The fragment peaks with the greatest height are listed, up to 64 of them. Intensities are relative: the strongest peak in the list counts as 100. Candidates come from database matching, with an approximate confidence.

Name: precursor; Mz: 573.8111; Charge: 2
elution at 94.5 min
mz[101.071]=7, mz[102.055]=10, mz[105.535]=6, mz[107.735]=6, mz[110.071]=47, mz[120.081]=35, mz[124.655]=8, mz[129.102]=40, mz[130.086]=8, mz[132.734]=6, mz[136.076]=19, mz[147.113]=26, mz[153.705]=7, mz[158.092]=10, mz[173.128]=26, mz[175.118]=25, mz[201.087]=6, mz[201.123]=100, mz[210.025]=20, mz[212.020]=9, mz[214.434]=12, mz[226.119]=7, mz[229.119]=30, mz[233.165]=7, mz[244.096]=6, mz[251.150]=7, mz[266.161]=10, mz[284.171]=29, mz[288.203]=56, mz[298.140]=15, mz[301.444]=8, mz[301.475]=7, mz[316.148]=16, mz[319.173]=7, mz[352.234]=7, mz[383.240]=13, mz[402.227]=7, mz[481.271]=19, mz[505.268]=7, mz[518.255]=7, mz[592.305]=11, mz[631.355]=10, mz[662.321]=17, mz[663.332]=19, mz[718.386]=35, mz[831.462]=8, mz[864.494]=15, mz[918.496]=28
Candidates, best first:
1. DLSLSTFVHK [0.99]
Elemental formula: C52H83N13O16 | Calculated mass: 1145.6081 Da | Mass error: -0.4 ppm | Matched intensity: 53% | Bond coverage: 7 of 9 | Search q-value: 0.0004 | Stretches of unproven order: D1-L2, T6-F7
Identified fragments:
Imm-H	110.071
Imm-F	120.081
y1-H2O	129.102
y1-NH3	130.086
y1	147.113
a2	201.123
b2	229.119
y2-H2O	266.161
y2	284.171
b3-H2O	298.140
b3	316.148
y3	383.240
y5	631.355
y6	718.386
y7	831.462
y8	918.496

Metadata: The biological source of the sample is Sus scrofa domesticus. Protease for the digest: trypsin. Instrument: Q Exactive HF, HCD.